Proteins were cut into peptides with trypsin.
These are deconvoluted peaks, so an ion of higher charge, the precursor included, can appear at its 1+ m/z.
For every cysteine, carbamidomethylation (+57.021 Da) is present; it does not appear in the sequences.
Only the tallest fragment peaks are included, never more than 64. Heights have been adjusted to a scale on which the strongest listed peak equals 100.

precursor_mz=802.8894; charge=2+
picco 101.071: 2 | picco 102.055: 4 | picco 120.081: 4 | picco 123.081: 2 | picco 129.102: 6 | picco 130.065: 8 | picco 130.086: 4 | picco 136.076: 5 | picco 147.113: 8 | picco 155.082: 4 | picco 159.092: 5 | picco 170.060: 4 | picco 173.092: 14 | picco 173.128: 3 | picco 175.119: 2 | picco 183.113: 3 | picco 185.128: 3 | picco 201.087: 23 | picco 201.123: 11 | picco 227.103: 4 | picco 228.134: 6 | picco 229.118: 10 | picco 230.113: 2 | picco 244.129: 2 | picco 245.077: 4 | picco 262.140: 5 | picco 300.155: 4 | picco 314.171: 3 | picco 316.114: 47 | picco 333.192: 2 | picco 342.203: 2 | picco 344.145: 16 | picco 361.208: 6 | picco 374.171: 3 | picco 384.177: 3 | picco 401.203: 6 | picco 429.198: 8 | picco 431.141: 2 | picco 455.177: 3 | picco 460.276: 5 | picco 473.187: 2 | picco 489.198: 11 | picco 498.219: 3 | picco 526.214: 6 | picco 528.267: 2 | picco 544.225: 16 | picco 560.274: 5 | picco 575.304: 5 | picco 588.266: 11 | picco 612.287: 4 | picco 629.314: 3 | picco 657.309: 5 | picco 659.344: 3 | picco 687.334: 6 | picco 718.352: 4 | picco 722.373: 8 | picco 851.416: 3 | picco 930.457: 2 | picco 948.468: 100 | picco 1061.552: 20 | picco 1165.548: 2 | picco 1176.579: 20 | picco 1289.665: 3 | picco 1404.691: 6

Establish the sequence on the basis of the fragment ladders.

From precursor m/z 802.8894 and charge 2+, the neutral mass comes to 1603.764 Da.

y series, read from the C-terminus, starting from water plus a proton (19.018):
y1 147.113: +128.095 = K
y2 262.140: +115.027 = D
y3 361.208: +99.068 = V
y4 460.276: +99.068 = V
y5 575.304: +115.028 = D
y6 722.373: +147.069 = F
y7 851.416: +129.043 = E
y8 948.468: +97.052 = P
y9 1061.552: +113.084 = L/I
y10 1176.579: +115.027 = D
y11 1289.665: +113.086 = L/I
y12 1404.691: +115.026 = D
What remains between the final y ion and the whole peptide (MH+)? 200.08 = maybe A + E; order not shown

Series: b; read from: N-terminus; start: a proton (1.007):
b2 201.087: +200.080 = maybe A + E; order not shown
b3 316.114: +115.027 = D
b4 429.198: +113.084 = L/I
b5 544.225: +115.027 = D
b6 657.309: +113.084 = L/I

These steps get as far as [200.080]DLDLPEFDVVDK, leaving the gaps open. L = Leu or Ile.

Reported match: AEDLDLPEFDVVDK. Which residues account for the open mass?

AE accounts for the 200.080 gap (calc. 200.080).
The peptide's calculated mass is 1603.762 Da.

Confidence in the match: very high
Identified fragments:
102.06 → imm. E
120.08 → imm. F
129.10 → y1-18
130.09 → y1-17
147.11 → y1
173.09 → a2
201.09 → b2
201.12 → internal-DL-28
227.10 → internal-PE
229.12 → internal-DL
244.13 → y2-18
245.08 → internal-ED
262.14 → y2
314.17 → internal-DVV
316.11 → b3
342.20 → internal-LDL
344.15 → internal-DLD
361.21 → y3
374.17 → internal-PEF
401.20 → a4
429.20 → b4
460.28 → y4
473.19 → internal-EDLD
489.20 → internal-PEFD
526.21 → b5-18
544.23 → b5
575.30 → y5
588.27 → internal-PEFDV
629.31 → a6
657.31 → b6
687.33 → internal-PEFDVV
722.37 → y6
851.42 → y7
930.46 → y8-18
948.47 → y8
1061.55 → y9
1176.58 → y10
1289.67 → y11
1404.69 → y12